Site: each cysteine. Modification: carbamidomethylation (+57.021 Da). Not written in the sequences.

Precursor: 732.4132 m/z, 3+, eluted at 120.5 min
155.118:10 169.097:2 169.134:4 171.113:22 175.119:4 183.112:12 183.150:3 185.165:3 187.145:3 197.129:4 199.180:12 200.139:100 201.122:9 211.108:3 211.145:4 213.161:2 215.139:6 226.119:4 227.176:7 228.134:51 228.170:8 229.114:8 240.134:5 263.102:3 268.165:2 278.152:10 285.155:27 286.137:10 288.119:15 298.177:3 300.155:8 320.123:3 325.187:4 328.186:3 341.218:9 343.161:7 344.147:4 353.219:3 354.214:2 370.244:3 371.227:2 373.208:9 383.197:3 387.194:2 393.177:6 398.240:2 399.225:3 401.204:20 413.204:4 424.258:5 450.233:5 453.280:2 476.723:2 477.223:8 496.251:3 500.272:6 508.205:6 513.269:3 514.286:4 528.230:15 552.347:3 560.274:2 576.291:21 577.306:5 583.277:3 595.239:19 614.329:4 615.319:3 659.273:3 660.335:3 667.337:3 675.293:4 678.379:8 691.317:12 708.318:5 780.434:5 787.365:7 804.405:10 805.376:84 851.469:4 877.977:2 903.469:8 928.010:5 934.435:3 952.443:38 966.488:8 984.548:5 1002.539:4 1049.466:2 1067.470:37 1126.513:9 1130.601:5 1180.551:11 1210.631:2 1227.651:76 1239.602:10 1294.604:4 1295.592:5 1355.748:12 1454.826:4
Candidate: NIITADIVKPGAVVIDVGMNR
Chance of being right: 99%
PTMs: none; Error: +1.5 ppm; Matched intensity: 44%; Bond coverage: 13 of 20; Source protein: Bifunctional protein FolD (folD, Q1LP48); Organism: Cupriavidus metallidurans; Precursor neutral mass: 2194.218 Da; Order not fixed by the main ion series: N1-I2, T4-I7, G11-A12, G18-N20
Interpreted peaks: 175.119 is y1+, 200.139 is a2+, 211.108 is b2-NH3+, 226.119 is int. PGA, 228.134 is b2+, 288.119 is int. TAD, 300.155 is int. ADI, 325.187 is int. PGAV, 328.186 is int. DIV, 341.218 is b3+, 354.214 is int. KPGA, 399.225 is int. ADIV, 401.204 is int. ITAD, 424.258 is b4-H2O+, 477.223 is y4+, 576.291 is y5+, 614.329 is y12++, 678.379 is y13++, 691.317 is y6+, 787.365 is y7-NH3+, 804.405 is y7+, 903.469 is y8+, 928.010 is y18++, 984.548 is y19++, 1002.539 is y9+, 1130.601 is y11+, 1210.631 is y12-NH3+, 1227.651 is y12+, 1355.748 is y13+, 1454.826 is y14+
Another precursor seems to contribute: GLNLDFPLSDDMK/2 at m/z 732.86, with 171.113 is b2+, 278.152 is y2+, 285.155 is b3+, 393.177 is y3+, 398.240 is b4+, 508.205 is y4+, 513.269 is b5+, 595.239 is y5+, 660.335 is b6+, 708.318 is y6+, 805.376 is y7+, 952.443 is y8+, 1067.470 is y9+, 1180.551 is y10+, 1294.604 is y11+

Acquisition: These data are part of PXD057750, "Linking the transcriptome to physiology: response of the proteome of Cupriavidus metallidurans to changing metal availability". Derived from Cupriavidus metallidurans CH34. The sample: medium: Tris-buffered mineral salt medium with sodium gluconate. Protein cleavage by trypsin. Note that the data were acquired on Orbitrap Exploris 480 with HCD fragmentation.